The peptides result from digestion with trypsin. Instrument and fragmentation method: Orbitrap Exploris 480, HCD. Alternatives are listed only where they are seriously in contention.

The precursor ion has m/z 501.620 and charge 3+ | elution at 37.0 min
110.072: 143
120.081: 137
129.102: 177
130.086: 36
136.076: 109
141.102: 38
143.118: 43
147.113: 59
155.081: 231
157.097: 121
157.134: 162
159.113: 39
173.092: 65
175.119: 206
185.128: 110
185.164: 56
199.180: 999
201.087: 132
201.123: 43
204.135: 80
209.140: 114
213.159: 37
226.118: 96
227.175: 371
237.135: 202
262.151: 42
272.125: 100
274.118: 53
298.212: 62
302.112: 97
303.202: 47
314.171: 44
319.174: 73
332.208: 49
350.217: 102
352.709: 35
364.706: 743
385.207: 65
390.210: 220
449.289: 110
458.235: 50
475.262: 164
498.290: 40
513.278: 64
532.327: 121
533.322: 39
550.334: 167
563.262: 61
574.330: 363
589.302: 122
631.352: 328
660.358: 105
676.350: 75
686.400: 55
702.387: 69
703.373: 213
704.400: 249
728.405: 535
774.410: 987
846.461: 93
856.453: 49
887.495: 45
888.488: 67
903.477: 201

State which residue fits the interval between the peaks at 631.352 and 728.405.
Observed 97.053, residue mass 97.053, matched to proline (P).

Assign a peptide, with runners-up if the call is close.
HVIVTPGAPGVNVSR
Certainty: 99%
Runners-up: nothing close

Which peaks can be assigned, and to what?
y1 at 175.119, y2 at 262.151, y4 at 475.262, y5 at 574.330, y6 at 631.352, y7 at 728.405, y7^2 at 364.706, b2 at 237.135, b3 at 350.217, b4 at 449.289, b5 at 550.334, b7^2 at 352.709, y4-NH3 at 458.235, b3-H2O at 332.208, b5-H2O at 532.327, b7-H2O at 686.400, a2 at 209.140, internal-PGA at 226.118, imm(H) at 110.072

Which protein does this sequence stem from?
Ribonuclease (Pden_1792, A1B2Z5), residues 108 to 122.

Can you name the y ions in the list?
y1, y2, y4, y5, y6 and y7.

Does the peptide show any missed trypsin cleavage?
There are none.

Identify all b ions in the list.
b2, b3, b4, b5 and b7.